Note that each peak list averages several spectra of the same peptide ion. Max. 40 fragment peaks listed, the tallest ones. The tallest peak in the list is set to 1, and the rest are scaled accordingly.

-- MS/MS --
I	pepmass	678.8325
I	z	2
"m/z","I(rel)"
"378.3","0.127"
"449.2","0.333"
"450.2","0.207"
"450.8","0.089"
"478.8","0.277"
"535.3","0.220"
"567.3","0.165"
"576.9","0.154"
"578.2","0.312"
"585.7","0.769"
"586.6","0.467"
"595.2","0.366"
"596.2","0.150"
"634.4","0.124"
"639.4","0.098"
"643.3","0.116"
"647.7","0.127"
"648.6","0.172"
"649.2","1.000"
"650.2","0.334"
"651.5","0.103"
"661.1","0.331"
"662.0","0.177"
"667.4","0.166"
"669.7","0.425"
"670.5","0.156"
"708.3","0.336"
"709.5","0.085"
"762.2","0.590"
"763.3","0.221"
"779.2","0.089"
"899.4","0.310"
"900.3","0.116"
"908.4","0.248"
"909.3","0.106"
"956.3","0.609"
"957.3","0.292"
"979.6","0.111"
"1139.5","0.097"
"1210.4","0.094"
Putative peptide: ADTLGHIAEAC[+57.0215]AK
Probability: 0.99
Elemental formula: C56H93N17O20S
Share of listed intensity explained: 75%
Backbone bonds with an ion: 11 of 12
Protein: Phosphopentomutase (deoB, P0A6K6)
Organism: Escherichia coli
Residues the ladder does not order: A10-C11
Assignments: 449.2: y4 | 478.8: y9++ | 535.3: y10++ | 576.9: y11-H2O++ | 578.2: y5 | 585.7: y11++ | 595.2: b6 | 596.2: b6 isotope | 634.4: y12-H2O++ | 643.3: y12++ | 649.2: y6 | 650.2: y6 isotope | 669.7: p-H2O++ | 708.3: b7 | 762.2: y7 | 763.3: y7 isotope | 779.2: b8 | 899.4: y8 | 900.3: y8 isotope | 908.4: b9 | 909.3: b9 isotope | 956.3: y9 | 957.3: y9 isotope | 1139.5: b11 | 1210.4: b12

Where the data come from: Species of origin: Escherichia coli. Fragmentation by CID. Expect fragment mass errors of up to 0.5 m/z.